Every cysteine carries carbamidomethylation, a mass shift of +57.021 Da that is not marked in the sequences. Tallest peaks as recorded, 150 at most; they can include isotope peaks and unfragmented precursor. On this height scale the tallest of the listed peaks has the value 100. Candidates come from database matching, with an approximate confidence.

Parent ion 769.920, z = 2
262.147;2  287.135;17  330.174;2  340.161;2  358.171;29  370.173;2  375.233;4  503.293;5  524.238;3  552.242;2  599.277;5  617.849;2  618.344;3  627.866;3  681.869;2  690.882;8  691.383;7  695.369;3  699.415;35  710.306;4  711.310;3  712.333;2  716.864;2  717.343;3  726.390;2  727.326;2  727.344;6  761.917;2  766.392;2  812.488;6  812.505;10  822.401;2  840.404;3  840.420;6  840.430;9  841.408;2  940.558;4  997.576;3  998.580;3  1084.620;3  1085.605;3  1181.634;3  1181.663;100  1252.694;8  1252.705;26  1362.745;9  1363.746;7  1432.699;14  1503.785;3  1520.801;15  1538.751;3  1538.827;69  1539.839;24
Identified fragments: 1181.663 y11 | 1538.827 p | 699.415 y6 | 358.171 b4 | 1252.705 y12 | 1539.839 p+i | 287.135 b3 | 812.505 y7 | 1362.745 y13-H2O | 690.882 y13^2 | 1363.746 y13-H2O+i | 691.383 y13^2+i | 727.344 b8 | 840.420 b9 | 503.293 y4 | 599.277 b7 | 375.233 y3 | 710.306 b8-NH3 | 940.558 y8 | 618.344 y12-NH3^2 | 997.576 y9 | 1084.620 y10 | 711.310 b8-NH3+i | 998.580 y9+i | 262.147 y2 | 822.401 b9-H2O | 617.849 y12-H2O^2 | 330.174 a4 | 340.161 b4-H2O | 681.869 y13-H2O^2 | 370.173 int. PSGQ
Assignment: SAQAPSGQLPVQISR 99%
Formula: C65H111N21O22; Calculated monoisotopic mass: 1537.8213 Da; Backbone bonds with an ion: 11 of 14; Neutral mass: 1537.825 Da; Order not shown by the fragments: S1-A2, P10-V11, S14-R15

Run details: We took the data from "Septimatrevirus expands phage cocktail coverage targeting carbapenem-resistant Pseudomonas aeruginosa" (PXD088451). The enzyme used for digestion was trypsin. Note that the instrument was timsTOF HT.